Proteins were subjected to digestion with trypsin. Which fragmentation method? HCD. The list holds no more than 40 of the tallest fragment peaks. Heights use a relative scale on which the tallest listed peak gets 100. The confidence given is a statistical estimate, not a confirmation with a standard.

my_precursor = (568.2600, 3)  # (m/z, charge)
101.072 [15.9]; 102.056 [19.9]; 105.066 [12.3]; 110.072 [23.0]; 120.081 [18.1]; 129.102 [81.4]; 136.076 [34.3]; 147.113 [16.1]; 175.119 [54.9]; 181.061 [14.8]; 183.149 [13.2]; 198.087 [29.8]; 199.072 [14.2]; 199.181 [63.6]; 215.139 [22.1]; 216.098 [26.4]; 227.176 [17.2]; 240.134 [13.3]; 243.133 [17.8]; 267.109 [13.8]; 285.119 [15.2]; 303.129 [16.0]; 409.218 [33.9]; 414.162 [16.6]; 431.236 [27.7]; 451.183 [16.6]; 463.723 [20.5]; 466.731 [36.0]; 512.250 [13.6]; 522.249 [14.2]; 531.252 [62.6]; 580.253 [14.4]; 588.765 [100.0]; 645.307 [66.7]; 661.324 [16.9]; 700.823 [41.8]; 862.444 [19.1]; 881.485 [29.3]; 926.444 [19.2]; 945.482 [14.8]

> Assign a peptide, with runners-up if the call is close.
[-17.0265]-QSSQLDEDRTEAANR (high)

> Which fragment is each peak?
101.072 [imm Q] | 102.056 [imm E] | 175.119 [y1] | 181.061 [b2-H2O] | 198.087 [int. SQ-H2O] | 199.072 [b2] | 216.098 [int. SQ] | 285.119 [int. SSQ-H2O] | 303.129 [int. SSQ] | 409.218 [y7^2+] | 414.162 [b4] | 431.236 [y4] | 466.731 [y8^2+] | 522.249 [y9-H2O^2+] | 531.252 [y9^2+] | 580.253 [y10-NH3^2+] | 588.765 [y10^2+] | 645.307 [y11^2+] | 661.324 [y6] | 700.823 [y12-NH3^2+]

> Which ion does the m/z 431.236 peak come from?
m/z 431.236 represents y4, namely the last 4 residues (AANR), charge 1+.